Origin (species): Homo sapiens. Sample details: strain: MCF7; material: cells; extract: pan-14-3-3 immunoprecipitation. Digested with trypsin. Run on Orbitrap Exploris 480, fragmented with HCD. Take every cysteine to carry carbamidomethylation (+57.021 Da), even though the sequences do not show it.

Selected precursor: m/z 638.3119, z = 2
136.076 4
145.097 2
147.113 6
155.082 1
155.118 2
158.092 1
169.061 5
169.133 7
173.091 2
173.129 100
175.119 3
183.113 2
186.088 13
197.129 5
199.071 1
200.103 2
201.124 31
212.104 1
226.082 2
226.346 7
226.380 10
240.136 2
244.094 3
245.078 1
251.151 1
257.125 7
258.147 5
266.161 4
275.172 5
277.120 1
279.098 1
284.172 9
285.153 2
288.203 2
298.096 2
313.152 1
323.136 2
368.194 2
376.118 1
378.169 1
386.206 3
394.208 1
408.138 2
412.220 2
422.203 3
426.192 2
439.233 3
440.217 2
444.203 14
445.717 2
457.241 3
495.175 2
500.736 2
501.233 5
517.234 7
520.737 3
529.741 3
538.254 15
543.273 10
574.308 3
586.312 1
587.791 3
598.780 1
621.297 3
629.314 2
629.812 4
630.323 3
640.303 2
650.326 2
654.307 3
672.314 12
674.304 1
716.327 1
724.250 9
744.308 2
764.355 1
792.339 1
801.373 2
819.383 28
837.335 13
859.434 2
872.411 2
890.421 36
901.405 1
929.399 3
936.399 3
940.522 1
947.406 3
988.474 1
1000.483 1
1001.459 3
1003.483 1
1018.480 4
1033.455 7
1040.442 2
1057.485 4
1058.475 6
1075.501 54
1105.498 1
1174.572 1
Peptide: TVGQAFEVCHK - confident, 99%
PTMs: only the fixed ones | Monoisotopic mass: 1274.6078 Da | Precursor mass error: +1.2 ppm | Cleavages seen: 10 of 10 | Source protein: Carboxyl-terminal PDZ ligand of neuronal nitric oxide synthase protein (NOS1AP, O75052)
Assignments: 173.129 a2 | 1075.501 y9 | 890.421 y7 | 201.124 b2 | 819.383 y6 | 538.254 y9²⁺ | 444.203 y3 | 186.088 int. GQ | 672.314 y5 | 543.273 y4 | 284.172 y2 | 257.125 int. GQA | 1058.475 y9-NH3 | 147.113 y1 | 501.233 y8-NH3²⁺ | 258.147 b3 | 1018.480 y8 | 266.161 y2-H2O | 1057.485 y9-H2O | 386.206 b4 | 587.791 y10²⁺ | 457.241 b5 | 1001.459 y8-NH3 | 529.741 y9-NH3²⁺ | 654.307 y5-H2O | 439.233 b5-H2O | 500.736 y8-H2O²⁺ | 440.217 b5-NH3 | 298.096 int. CH | 872.411 y7-H2O | 445.717 y7²⁺ | 629.314 prec-H2O²⁺ | 426.192 y3-H2O | 801.373 y6-H2O | 368.194 b4-H2O | 183.113 b2-H2O | 240.136 b3-H2O | 200.103 int. QA | 716.327 b7-NH3 | 158.092 int. GQ-CO | 277.120 int. FE | 1174.572 y10